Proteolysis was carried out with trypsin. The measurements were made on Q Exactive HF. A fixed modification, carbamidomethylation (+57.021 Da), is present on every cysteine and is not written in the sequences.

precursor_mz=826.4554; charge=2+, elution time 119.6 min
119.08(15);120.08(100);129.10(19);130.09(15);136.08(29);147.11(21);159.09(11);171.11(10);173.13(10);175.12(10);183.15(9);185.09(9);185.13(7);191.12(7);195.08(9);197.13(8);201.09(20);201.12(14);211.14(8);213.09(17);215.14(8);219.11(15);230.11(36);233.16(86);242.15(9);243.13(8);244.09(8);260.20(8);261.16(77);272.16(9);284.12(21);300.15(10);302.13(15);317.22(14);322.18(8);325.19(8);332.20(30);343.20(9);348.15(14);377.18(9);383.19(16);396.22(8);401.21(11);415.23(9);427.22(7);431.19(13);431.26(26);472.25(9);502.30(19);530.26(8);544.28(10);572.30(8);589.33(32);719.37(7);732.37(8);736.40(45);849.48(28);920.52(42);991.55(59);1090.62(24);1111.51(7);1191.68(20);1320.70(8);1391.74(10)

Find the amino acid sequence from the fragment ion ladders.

Neutral mass 1650.896 Da (precursor m/z 826.4554, 2+).

y fragments, read from the C-terminus, starting with one water and one proton (19.018):
y1 147.11: +128.09 = K
y2 260.20: +113.09 = L/I
y3 317.22: +57.02 = G
y4 431.26: +114.04 = N
y5 502.30: +71.04 = A
y6 589.33: +87.03 = S
y7 736.40: +147.07 = F
y8 849.48: +113.08 = L/I
y9 920.52: +71.04 = A
y10 991.55: +71.03 = A
y11 1090.62: +99.07 = V
y12 1191.68: +101.06 = T
Step from the last y ion to MH+: 460.22 = an unassigned stretch

b ladder from the N-terminus, baseline proton = 1.007:
b2 261.16: +260.15 = a gap consistent with F + L/I
b3 332.20: +71.04 = A

Across the two ladders, b 332.20 to the complement of y 1191.68: 129.03 = E

What the steps support is <260.15>AETVAALFSANGLK; they leave the rest open. I and L are not distinguished.

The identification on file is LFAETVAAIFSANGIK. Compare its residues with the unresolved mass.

LF weighs 260.152, for the gap of 260.15.
Its calculated mass is 1650.898 Da, and the precursor gives 1650.896.

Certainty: very high
Fragment matches: 147.11 (y1); 260.20 (y2); 317.22 (y3); 431.26 (y4); 502.30 (y5); 589.33 (y6); 736.40 (y7); 849.48 (y8); 920.52 (y9); 991.55 (y10); 1090.62 (y11); 1191.68 (y12); 1320.70 (y13); 1391.74 (y14); 261.16 (b2); 332.20 (b3); 129.10 (y1-H2O); 130.09 (y1-NH3); 572.30 (y6-NH3); 719.37 (y7-NH3); 544.28 (b5-H2O); 233.16 (a2); 171.11 (int. VA); 173.13 (int. TV-CO); 185.13 (int. AI); 191.12 (int. FA-CO); 201.09 (int. AE); 201.12 (int. TV); 219.11 (int. FA); 242.15 (int. VAA); 272.16 (int. TVA); 284.12 (int. AET-H2O); 302.13 (int. AET); 343.20 (int. TVAA); 348.15 (int. FAE); 120.08 (imm F)